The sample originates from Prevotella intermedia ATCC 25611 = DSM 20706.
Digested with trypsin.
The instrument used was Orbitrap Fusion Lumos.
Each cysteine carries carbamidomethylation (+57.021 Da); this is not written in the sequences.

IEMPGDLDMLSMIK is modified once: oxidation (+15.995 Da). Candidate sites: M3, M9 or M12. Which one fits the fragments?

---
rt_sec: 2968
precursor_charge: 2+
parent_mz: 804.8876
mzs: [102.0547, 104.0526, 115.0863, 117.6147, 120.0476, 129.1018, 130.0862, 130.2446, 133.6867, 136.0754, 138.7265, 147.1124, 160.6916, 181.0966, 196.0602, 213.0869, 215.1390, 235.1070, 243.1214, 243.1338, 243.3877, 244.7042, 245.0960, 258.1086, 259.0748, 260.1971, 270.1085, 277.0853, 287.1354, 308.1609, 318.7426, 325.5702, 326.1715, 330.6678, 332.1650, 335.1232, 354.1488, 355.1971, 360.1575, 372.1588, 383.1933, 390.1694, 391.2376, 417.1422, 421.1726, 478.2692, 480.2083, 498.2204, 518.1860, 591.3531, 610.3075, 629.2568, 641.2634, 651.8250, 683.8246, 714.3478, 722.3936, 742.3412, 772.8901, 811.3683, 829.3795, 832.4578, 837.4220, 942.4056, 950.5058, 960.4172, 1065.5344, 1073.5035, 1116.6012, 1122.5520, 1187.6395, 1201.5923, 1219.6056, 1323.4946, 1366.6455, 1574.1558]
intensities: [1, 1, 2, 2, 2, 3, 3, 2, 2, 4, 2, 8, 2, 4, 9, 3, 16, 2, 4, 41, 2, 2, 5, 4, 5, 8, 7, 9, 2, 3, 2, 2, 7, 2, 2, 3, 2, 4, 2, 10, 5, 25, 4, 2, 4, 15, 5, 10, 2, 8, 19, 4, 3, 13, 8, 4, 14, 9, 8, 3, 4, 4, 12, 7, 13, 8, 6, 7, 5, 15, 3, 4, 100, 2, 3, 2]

The site is M3, and the peptide is written IEM(+15.99)PGDLDMLSMIK. b3+ at 390.1694, y11++ at 610.3075 and y11+ at 1219.6056 can be explained by M3 but not by M9. Compatible with b3+ at 390.1694, y11++ at 610.3075 and y11+ at 1219.6056: M3. Not compatible: M12.

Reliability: high
Assigned peaks: 1219.6056 y11+, 243.1338 b2+, 390.1694 b3+, 610.3075 y11++, 215.1390 a2+, 1122.5520 y10+, 478.2692 y4+, 722.3936 y6+, 950.5058 y8+, 651.8250 y12-CH4SO++, 837.4220 y7+, 498.2204 int. PGDLD, 372.1588 b3-H2O+, 277.0853 int. EM(+15.99), 772.8901 precursor-CH4SO++, 683.8246 y12++, 260.1971 y2+, 591.3531 y5+, 147.1124 y1+, 326.1715 b3-CH4SO+, 270.1085 int. PGD, 1065.5344 y9+, 383.1933 int. PGDL, 259.0748 int. EM(+15.99)-H2O, 245.0960 int. M(+15.99)P, 629.2568 int. PGDLDM, 1201.5923 y11-H2O+, 391.2376 y3+, 130.0862 y1-NH3+, 1366.6455 y12+, 641.2634 b6-H2O+, 129.1018 y1-H2O+, 332.1650 int. MLS, 417.1422 int. M(+15.99)PGD, 360.1575 int. LDM, 102.0547 immonium E, 104.0526 immonium M